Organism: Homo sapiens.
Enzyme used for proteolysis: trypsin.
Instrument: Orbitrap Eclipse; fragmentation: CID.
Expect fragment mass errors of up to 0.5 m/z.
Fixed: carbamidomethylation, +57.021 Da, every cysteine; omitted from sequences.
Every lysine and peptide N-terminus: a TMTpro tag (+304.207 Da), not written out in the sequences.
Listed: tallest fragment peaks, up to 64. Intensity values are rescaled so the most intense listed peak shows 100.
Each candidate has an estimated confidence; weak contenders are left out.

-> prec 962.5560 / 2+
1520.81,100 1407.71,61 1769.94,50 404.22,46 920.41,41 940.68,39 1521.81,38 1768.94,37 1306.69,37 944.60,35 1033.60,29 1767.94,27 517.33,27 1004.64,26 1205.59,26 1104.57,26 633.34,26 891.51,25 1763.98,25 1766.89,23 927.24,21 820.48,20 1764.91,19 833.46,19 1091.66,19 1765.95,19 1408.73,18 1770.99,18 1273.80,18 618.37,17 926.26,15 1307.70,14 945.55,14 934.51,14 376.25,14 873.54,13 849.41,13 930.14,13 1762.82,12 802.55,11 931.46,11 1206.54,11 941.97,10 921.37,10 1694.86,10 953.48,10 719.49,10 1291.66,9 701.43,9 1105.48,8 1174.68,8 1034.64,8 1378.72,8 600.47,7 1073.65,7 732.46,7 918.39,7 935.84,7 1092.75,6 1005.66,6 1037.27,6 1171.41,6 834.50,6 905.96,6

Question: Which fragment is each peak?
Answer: 376.25 a1, 404.22 b1, 517.33 b2, 600.47 b3-H2O, 618.37 b3, 633.34 y6, 701.43 b4-H2O, 719.49 b4, 732.46 y7, 802.55 b5-H2O, 820.48 b5, 833.46 y8, 834.50 y8 13C, 873.54 b6-H2O, 891.51 b6, 920.41 y9, 921.37 y9 13C, 953.48 parent-H2O^2+, 1004.64 b7, 1005.66 b7 13C, 1033.60 y10, 1034.64 y10 13C, 1073.65 b8-H2O, 1091.66 b8, 1092.75 b8 13C, 1104.57 y11, 1105.48 y11 13C, 1174.68 b9-H2O, 1205.59 y12, 1206.54 y12 13C, 1273.80 b10-H2O, 1291.66 b10, 1306.69 y13, 1307.70 y13 13C, 1378.72 b11, 1407.71 y14, 1408.73 y14 13C, 1520.81 y15, 1521.81 y15 13C

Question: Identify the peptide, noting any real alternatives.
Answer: VLTTTALSTVSSGVQR (almost certain, 99%)

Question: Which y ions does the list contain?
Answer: y6, y7, y8, y9, y10, y11, y12, y13, y14 and y15.